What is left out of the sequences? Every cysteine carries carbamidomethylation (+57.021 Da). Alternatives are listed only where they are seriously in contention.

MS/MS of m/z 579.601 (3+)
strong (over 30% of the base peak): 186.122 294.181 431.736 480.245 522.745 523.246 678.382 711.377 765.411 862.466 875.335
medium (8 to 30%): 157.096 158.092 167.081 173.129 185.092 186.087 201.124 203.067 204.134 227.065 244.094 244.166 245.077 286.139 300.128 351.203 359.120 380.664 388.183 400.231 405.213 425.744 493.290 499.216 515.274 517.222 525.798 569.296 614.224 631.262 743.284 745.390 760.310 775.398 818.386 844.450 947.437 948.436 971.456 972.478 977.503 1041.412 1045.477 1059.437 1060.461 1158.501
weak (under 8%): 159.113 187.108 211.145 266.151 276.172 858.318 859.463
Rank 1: GKSDENEDPSVVGEFK
Estimated confidence: 99%
Modified residues: none; Formula: C73H113N19O30; Theoretical neutral mass: 1735.7901 Da; Explained intensity: 63%; Backbone bonds with an ion: 11 of 15; Precursor neutral mass: 1735.781 Da
Identified fragments: 157.10 VG internal; 159.11 SV-CO internal; 167.08 PS-H2O internal; 185.09 PS internal; 186.12 b2; 187.11 SV internal; 203.07 SD internal; 227.07 DE-H2O internal; 244.09 EN internal; 245.08 DE internal; 276.17 y2-H2O; 286.14 VGE internal; 294.18 y2; 359.12 DEN internal; 380.66 b7++; 388.18 b4; 405.21 y3-H2O; 431.74 y8++; 480.25 y4; 499.22 b5-H2O; 517.22 b5; 569.30 PSVVGE internal; 631.26 b6; 678.38 y6; 743.28 b7-NH3; 760.31 b7; 765.41 y7; 844.45 y8-H2O; 858.32 b8-NH3; 862.47 y8; 875.34 b8; 977.50 y9; 1041.41 b10-H2O; 1158.50 b11

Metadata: The sample comes from Cricetulus griseus. The sample: strain: CHO-K1 (monoclonal antibody producing); material: cells; medium: SFM-II; treatment: 37 °C (no shift). Enzymatic digestion was performed using trypsin. Setup: Orbitrap Eclipse, HCD.